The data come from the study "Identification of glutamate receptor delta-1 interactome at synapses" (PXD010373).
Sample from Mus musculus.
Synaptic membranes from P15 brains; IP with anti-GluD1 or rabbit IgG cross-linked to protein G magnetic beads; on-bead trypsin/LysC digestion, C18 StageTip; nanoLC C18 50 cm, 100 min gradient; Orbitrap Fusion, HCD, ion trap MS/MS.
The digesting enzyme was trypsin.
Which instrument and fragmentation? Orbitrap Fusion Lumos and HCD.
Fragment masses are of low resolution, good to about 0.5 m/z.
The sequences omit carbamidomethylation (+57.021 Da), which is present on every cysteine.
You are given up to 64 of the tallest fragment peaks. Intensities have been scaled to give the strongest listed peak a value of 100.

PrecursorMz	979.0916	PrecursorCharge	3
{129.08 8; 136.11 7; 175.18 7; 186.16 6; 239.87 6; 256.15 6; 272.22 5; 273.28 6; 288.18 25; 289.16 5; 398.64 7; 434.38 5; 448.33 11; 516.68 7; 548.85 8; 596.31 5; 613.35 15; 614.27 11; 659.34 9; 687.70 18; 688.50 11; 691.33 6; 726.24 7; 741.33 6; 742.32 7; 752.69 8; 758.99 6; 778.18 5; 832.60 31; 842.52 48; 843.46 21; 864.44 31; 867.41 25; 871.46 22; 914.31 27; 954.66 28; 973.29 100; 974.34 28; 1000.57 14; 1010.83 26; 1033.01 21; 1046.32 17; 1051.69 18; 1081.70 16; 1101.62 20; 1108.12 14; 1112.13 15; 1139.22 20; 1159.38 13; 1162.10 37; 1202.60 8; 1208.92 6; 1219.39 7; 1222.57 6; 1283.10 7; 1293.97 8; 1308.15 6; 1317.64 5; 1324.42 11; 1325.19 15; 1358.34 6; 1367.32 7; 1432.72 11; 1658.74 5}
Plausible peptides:
1) SDRYHHVNSYDEDDTTEEEPVEIR (prob. 99%)
Modified residues: none
Molecular formula: C122H179N35O50
Mass error: -0.4 ppm
Intensity explained: 47%
Backbone bonds with an ion: 16 of 23
Organism: Mus musculus
Observed mass: 2934.253 Da
Order not fixed by the main ion series: S1-D2, R3-H5, N8-S9, Y10-D11, P20-E22
Peak annotations: 175.18 = y1, 288.18 = y2, 613.35 = y5, 742.32 = y6, 871.46 = y7, 1000.57 = y8, 1101.62 = y9, 1202.60 = y10, 1317.64 = y11, 1432.72 = y12, 1139.22 = y19^2, 1367.32 = y22^2, 659.34 = b5, 398.64 = b6^2, 448.33 = b7^2, 548.85 = b9^2, 687.70 = b11^2, 752.69 = b12^2, 1033.01 = b17^2, 1162.10 = b19^2, 1324.42 = b22^2, 596.31 = y5-17, 1658.74 = y14-18, 1358.34 = y22-18^2, 867.41 = b14^2 or a7, 973.29 = precursor-18^3, 136.11 = immonium Y